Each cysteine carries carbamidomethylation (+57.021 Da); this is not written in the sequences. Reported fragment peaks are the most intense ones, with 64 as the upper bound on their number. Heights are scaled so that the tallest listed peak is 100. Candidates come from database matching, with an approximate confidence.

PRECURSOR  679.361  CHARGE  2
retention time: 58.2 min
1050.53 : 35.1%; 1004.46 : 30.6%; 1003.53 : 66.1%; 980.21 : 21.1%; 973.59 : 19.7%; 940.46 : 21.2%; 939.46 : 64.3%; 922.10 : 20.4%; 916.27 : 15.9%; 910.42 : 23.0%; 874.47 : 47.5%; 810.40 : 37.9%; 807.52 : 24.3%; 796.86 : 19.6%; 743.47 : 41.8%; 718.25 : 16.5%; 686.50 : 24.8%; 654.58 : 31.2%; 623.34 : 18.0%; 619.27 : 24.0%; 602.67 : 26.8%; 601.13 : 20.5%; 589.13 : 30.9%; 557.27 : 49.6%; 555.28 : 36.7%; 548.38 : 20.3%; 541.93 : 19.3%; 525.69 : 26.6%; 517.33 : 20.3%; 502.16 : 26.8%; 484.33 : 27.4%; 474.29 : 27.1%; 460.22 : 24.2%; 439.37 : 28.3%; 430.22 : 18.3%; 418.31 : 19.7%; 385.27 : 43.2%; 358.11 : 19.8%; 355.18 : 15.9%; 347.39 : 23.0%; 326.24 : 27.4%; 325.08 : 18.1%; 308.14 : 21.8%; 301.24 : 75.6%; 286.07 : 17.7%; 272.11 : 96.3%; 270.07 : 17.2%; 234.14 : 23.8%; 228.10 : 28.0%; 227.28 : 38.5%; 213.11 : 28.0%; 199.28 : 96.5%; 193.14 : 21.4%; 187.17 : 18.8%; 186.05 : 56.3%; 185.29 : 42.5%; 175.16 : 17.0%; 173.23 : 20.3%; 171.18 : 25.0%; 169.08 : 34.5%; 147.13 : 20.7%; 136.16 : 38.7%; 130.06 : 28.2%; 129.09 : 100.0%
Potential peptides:
#1 DGVLVGVVGGGM[Oxidation]PGK (prob. 0.99)
Share of listed intensity explained: 29% | Bond coverage: 9 of 14 | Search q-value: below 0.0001 | From protein: FAD-dependent pyridine nucleotide-disulfide oxidoreductase (MSMEI_1381, I7G5J6) | Residues: 361-375 | Organism: Mycolicibacterium smegmatis | Order not fixed by the main ion series: D1-G2, G6-V7, P13-G14
Peaks accounted for: y1-H2O at 129.09, y1 at 147.13, b2 at 173.23, y2-H2O at 186.05, b3 at 272.11, y3 at 301.24, b4 at 385.27, y4-H2O at 430.22, b5 at 484.33, y7 at 619.27, y8 at 718.25, y10 at 874.47, b11 at 910.42, y11 at 973.59

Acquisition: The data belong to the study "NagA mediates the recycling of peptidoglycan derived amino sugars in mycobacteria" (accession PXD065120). Sample source (organism): Mycolicibacterium smegmatis. Conditions of this sample: material: whole cells; medium: Middlebrook 7H9; time: mid-exponential phase (OD600 0.8); genotype: wild type. The sample was digested using trypsin. The instrument used was Orbitrap Fusion. Fragment masses are of low resolution, good to about 0.5 m/z.